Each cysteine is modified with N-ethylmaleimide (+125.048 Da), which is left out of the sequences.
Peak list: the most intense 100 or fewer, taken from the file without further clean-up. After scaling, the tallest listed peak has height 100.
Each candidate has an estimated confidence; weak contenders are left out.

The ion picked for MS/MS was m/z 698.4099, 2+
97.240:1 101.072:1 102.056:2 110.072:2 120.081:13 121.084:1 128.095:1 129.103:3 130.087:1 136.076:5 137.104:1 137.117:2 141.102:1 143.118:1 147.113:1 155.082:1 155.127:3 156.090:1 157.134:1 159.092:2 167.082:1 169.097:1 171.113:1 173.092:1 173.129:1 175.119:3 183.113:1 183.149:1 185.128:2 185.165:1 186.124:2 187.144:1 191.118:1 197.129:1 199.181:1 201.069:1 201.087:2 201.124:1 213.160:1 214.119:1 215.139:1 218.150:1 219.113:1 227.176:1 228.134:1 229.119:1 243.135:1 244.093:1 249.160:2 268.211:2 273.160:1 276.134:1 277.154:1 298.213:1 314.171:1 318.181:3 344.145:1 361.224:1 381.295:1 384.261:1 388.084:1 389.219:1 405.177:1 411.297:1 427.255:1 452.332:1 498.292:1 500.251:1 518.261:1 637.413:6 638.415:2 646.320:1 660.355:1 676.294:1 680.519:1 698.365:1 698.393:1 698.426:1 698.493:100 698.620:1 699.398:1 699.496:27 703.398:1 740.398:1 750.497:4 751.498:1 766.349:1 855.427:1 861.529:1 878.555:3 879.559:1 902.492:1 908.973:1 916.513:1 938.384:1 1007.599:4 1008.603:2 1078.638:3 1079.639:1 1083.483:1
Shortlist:
* LGFAEQLGQALIK[+8.0142], confident, 99%
Modified residues: a heavy SILAC label on K13
Precursor error: +2.8 ppm
Backbone bonds with an ion: 10 of 12
Protein match: CAAX prenyl protease (ste24a, Q7K172)
Protein positions: 397-409
Species: Drosophila melanogaster
Identified fragments:
immonium Q 101.072
immonium E 102.056
immonium F 120.081
immonium F 13C 121.084
y1-H2O+ 137.117
a2+ 143.118
y1+ 155.127
b2+ 171.113
y2+ 268.211
internal-GFA 276.134
internal-ALI 298.213
b3+ 318.181
a4+ 361.224
y3+ 381.295
b4+ 389.219
internal-GFAE 405.177
y4+ 452.332
b5-H2O+ 500.251
b5+ 518.261
y6+ 637.413
y6+ 13C 638.415
b6+ 646.320
y7+ 750.497
y7+ 13C 751.498
y8-NH3+ 861.529
y8+ 878.555
y8+ 13C 879.559
y9+ 1007.599
y9+ 13C 1008.603
y10+ 1078.638
y10+ 13C 1079.639

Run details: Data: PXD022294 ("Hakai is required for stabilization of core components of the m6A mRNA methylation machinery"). Source organism: Drosophila melanogaster. The study asks how the E3 ubiquitin ligase Hakai contributes to the m6A mRNA methyltransferase complex in Drosophila S2R+ cells. Proteome analyses compared Hakai-depleted cells with lacZ dsRNA control cells using SILAC forward and reverse label swaps, and label-free proteomes were acquired for control knockdowns. Sample conditions: strain: S2R+; material: cells; silac mix: Hakai knockdown (heavy) vs lacZ control knockdown (light), forward. Peptides were generated by digestion with trypsin. Acquisition: HCD on Q Exactive Plus.